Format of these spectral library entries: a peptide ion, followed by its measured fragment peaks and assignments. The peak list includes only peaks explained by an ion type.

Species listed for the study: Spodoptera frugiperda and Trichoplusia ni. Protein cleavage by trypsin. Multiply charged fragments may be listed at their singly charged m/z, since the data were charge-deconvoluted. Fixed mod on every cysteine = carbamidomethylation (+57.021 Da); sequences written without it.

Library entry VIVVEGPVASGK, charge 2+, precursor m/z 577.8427
171.150	135	int VV-CO
185.165	635	a2
199.144	84	int VV
204.135	21	y2
213.160	626	b2
229.118	27	int VE
254.150	14	int GPV
291.167	91	y3
312.229	259	b3
325.186	21	int GPVA
328.186	38	int VVE
355.199	22	int PVAS
362.204	138	y4
383.304	16	a4
411.297	29	b4
412.218	18	int PVASG
441.274	30	int IVVE
558.326	145	y6
597.339	19	y7-H2O
615.347	511	y7
726.379	125	y8-H2O
744.390	665	y8
825.452	18	y9-H2O
843.458	767	y9
924.514	32	y10-H2O
942.526	999	y10
1055.614	44	y11
Confidence: confident, 99%

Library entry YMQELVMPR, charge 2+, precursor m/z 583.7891
136.076	495	immonium Y
175.119	151	y1
267.117	675	a2
272.173	215	y2
403.214	216	y3
427.732	136	y7-H2O^2+
428.233	144	y7-H2O^2+ M+1
502.284	223	y4
615.366	184	y5
744.407	618	y6
872.467	999	y7
1003.502	173	y8
Confidence: confident, 99%

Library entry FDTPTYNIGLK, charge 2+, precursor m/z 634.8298
120.081	223	immonium F
129.102	76	y1-H2O
143.118	48	int IG-CO
147.112	96	y1
171.112	121	int IG
235.109	158	a2
263.103	364	b2
707.408	113	y6
808.458	319	y7
905.508	999	y8
988.549	129	y9-H2O
1006.561	77	y9
1121.593	70	y10
Confidence: confident, 99%